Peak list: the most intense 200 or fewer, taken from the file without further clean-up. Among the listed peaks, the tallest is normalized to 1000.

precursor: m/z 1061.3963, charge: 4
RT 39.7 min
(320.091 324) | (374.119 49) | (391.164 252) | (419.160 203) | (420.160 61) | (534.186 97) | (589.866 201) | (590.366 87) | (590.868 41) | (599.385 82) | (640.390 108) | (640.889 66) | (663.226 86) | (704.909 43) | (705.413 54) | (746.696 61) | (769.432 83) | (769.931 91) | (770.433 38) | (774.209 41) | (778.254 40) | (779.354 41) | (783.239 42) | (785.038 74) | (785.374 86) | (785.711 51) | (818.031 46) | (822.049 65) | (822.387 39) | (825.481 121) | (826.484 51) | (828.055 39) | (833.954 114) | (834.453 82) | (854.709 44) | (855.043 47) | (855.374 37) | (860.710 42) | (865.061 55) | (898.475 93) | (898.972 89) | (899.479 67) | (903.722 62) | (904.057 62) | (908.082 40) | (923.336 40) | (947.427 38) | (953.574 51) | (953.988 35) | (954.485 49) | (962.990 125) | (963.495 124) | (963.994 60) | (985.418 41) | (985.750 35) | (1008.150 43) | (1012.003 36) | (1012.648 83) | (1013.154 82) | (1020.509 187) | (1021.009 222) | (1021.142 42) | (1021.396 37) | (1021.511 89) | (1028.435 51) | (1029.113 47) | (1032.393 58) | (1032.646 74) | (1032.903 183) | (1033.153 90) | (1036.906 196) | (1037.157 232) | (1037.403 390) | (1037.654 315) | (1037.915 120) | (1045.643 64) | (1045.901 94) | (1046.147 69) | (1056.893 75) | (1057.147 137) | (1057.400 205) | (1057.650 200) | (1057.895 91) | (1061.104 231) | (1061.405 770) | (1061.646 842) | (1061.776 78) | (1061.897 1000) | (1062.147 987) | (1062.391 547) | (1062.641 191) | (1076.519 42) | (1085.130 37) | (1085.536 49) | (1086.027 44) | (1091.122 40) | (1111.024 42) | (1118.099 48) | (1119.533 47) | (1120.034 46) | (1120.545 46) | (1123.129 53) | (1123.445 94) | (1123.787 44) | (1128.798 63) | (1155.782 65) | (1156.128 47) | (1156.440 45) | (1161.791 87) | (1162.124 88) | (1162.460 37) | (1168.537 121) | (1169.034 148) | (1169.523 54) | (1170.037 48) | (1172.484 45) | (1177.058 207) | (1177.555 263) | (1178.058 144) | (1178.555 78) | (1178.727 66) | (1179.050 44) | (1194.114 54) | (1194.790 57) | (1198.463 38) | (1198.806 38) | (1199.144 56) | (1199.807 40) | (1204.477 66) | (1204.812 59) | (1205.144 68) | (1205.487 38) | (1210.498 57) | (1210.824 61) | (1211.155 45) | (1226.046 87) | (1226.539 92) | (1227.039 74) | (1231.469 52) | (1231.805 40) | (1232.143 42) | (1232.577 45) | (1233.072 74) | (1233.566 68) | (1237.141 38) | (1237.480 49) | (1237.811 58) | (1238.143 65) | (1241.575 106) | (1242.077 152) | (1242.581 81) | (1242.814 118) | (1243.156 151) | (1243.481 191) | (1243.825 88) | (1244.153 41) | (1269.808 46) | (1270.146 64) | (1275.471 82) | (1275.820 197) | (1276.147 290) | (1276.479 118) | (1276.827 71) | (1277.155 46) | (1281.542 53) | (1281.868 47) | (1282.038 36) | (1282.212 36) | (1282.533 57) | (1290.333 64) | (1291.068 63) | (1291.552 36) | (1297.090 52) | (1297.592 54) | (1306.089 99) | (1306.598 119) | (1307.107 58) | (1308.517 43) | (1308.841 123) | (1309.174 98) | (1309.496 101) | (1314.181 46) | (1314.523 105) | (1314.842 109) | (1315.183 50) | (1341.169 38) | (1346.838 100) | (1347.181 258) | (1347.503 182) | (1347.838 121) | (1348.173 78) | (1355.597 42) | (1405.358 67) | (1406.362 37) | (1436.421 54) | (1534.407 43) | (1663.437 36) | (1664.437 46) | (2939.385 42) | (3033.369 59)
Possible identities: {"GM(ox)DVDEDDS(ph)DDDEEEDS(ph)EDEEEEETPKKPEPINKK": "secure"}
Modifications: oxidation on M2, phosphorylation on S9 and phosphorylation on S17; Calculated monoisotopic mass: 4241.5564 Da; Error: -0.1 ppm; Bonds covered: 23 of 34; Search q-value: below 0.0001; Measured neutral mass: 4241.556 Da; Order taken from the database: G1-M2, D8-D11, S17-E18, P26-K27, P29-E30, P31-K35
What each peak is: 599.385 (y5), 825.481 (y7), 953.574 (y8), 1178.727 (y10), 589.866 (y10^2), 640.390 (y11^2), 704.909 (y12^2), 769.432 (y13^2), 833.954 (y14^2), 898.475 (y15^2), 962.990 (y16^2), 1020.509 (y17^2), 1168.537 (y19^2), 779.354 (y19^3), 1226.046 (y20^2), 860.710 (y21^3), 903.722 (y22^3), 1155.782 (y28^3), 1194.114 (y29^3), 1237.141 (y30^3), 1275.471 (y31^3), 1346.838 (y33^3), 320.091 (b3), 419.160 (b4), 534.186 (b5), 663.226 (b6), 778.254 (b7), 1290.333 (b11), 1405.358 (b12), 1534.407 (b13), 1663.437 (b14), 953.988 (y16-18^2), 954.485 (y16-17^2), 1012.003 (y17-17^2), 1076.519 (y18-17^2), 1119.533 (y19-98^2), 1177.058 (y20-98^2), 1241.575 (y21-98^2), 1306.089 (y22-98^2), 1436.421 (b13-98), 391.164 (a4), 1036.906 (parent-98^4), 1056.893 (parent-18^4), 1057.147 (parent-17^4), 374.119 (DEE internal), 420.160 (b4 iso1), 590.366 (y10^2 iso1), 590.868 (y10^2 iso2), 640.889 (y11^2 iso1), 705.413 (y12^2 iso1), 769.931 (y13^2 iso1), 770.433 (y13^2 iso2), 826.484 (y7 iso1), 834.453 (y14^2 iso1), 898.972 (y15^2 iso1), 899.479 (y15^2 iso2), 904.057 (y22^3 iso1), 963.495 (y16^2 iso1), 963.994 (y16^2 iso2), 1021.009 (y17^2 iso1), 1021.511 (y17^2 iso2), 1037.157 (parent-98^4 iso1), 1037.403 (parent-98^4 iso2), 1037.654 (parent-98^4 iso3), 1057.400 (parent-17^4 iso1), 1057.650 (parent-17^4 iso2), 1057.895 (parent-17^4 iso3), 1120.034 (y19-98^2 iso1), 1120.545 (y19-98^2 iso2), 1169.034 (y19^2 iso1), 1177.555 (y20-98^2 iso1), 1178.058 (y20-98^2 iso2), 1178.555 (y20-98^2 iso3), 1226.539 (y20^2 iso1), 1227.039 (y20^2 iso2), 1237.480 (y30^3 iso1), 1237.811 (y30^3 iso2), 1238.143 (y30^3 iso3), 1242.077 (y21-98^2 iso1), 1242.581 (y21-98^2 iso2), 1306.598 (y22-98^2 iso1), 1307.107 (y22-98^2 iso2), 1347.181 (y33^3 iso1), 1406.362 (b12 iso1), 1664.437 (b14 iso1)

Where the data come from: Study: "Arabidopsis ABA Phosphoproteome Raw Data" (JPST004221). The sample comes from Arabidopsis thaliana. The study tracks how the Arabidopsis phosphoproteome responds to abscisic acid over time in shoots and roots. Two-week-old wild-type Col-0 seedlings were treated with 50 µM ABA for 0, 15, 30 and 90 min, with three independent biological replicates per condition. Sample details: strain: Col-0; genotype: wild type; material: root; treatment: abscisic acid (ABA); dose: 50 µM; time: 0 min; extract: phosphopeptide enrichment (HAMMOC). Proteolysis was carried out with trypsin. Acquisition details: instrument Q Exactive, fragmentation HCD.